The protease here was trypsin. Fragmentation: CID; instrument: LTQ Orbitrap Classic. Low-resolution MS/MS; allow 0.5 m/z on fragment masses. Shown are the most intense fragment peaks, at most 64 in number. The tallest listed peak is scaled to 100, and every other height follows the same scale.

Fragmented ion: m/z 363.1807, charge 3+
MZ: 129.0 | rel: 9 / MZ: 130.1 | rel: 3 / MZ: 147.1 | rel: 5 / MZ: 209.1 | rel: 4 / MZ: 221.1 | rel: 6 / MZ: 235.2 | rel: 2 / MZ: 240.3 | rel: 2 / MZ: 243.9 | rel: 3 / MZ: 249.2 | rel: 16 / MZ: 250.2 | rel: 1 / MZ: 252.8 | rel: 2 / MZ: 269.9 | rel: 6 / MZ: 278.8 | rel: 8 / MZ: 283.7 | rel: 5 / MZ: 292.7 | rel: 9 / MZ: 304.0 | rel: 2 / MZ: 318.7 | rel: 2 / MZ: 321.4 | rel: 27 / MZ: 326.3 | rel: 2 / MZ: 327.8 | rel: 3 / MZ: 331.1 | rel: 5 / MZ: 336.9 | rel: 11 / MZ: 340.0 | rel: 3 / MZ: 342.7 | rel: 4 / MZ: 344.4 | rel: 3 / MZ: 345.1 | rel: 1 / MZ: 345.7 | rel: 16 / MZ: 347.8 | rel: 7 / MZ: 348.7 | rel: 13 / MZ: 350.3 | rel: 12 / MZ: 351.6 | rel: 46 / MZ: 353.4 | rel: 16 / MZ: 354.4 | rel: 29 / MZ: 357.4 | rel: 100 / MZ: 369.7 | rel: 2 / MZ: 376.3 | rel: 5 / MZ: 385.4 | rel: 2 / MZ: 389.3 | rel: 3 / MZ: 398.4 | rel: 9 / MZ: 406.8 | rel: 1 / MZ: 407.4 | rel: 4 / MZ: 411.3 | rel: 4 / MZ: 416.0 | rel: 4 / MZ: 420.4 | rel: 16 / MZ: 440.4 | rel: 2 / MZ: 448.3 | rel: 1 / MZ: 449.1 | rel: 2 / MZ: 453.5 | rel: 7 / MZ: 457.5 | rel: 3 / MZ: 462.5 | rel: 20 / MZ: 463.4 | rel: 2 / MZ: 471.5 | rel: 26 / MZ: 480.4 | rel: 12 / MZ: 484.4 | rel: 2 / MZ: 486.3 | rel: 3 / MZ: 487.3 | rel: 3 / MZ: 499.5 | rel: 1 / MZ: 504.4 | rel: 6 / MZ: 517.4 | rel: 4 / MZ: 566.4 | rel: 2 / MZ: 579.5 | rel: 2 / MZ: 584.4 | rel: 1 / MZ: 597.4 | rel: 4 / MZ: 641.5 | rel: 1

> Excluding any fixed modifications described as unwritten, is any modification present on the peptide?
Yes, the peptide is modified: cyclisation to pyroglutamate on the N-terminus.

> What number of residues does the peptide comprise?
The peptide is 9 residues long.

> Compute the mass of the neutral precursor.
That works out to 1086.520 Da: (m/z − 1.00728) × 3.

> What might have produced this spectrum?
(-17.03)-QHTPHQTQK
Match confidence: 0.99
Other contenders: n/a

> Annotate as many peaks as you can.
147.1 y1; 221.1 a2; 249.2 b2; 292.7 b5²⁺; 321.4 y5²⁺; 350.3 b3; 376.3 y3; 398.4 b7-H2O²⁺; 407.4 b7²⁺; 420.4 y7²⁺; 462.5 b8-H2O²⁺; 471.5 b8²⁺; 504.4 y4